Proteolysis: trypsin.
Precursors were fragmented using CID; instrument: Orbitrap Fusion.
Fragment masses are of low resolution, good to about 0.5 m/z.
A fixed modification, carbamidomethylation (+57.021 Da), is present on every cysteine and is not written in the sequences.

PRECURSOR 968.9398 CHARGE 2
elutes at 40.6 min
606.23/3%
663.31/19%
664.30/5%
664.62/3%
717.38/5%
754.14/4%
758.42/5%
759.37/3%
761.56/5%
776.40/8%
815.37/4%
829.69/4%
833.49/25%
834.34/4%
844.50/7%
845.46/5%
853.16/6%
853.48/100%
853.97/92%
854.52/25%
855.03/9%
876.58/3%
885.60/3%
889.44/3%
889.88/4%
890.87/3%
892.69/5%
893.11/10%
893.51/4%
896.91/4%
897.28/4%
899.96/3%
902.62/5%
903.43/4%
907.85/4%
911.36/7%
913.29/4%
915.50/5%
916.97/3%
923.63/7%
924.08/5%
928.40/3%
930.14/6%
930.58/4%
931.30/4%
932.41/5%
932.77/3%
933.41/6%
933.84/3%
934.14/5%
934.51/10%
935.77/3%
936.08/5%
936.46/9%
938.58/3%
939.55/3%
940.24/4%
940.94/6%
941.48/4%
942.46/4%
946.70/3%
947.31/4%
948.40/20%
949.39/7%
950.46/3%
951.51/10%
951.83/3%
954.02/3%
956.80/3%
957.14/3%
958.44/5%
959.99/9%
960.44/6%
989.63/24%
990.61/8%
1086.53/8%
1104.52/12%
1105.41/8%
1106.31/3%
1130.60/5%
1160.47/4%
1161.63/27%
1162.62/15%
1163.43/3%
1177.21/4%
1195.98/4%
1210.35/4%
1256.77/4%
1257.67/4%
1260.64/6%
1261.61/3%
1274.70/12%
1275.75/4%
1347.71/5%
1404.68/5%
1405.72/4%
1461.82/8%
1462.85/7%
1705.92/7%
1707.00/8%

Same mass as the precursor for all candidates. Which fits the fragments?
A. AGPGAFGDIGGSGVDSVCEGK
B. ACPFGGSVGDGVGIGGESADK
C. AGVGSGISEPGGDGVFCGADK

Choice B (ACPFGGSVGDGVGIGGESADK). Matched b and y ion counts: 4 for A, 17 for B and 4 for C.

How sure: 0.99
Fragment ions:
* 853.48 = y19^2
* 1161.63 = y13 or b13
* 833.49 = y9 or b9
* 989.63 = y11
* 948.40 = b10
* 663.31 = y7
* 1104.52 = b12 or y12
* 1274.70 = b14
* 959.99 = parent-H2O^2
* 990.61 = y11 iso1
* 1707.00 = y19 iso1
* 1086.53 = b12-H2O
* 1461.82 = y17
* 1705.92 = y19
* 1462.85 = y17 iso1
* 949.39 = b10 iso1
* 1260.64 = y14
* 915.50 = y10-NH3
* 1347.71 = y15
* 1404.68 = y16
* 664.30 = y7 iso1
* 1275.75 = b14 iso1
* 1405.72 = y16 iso1
* 1261.61 = y14 iso1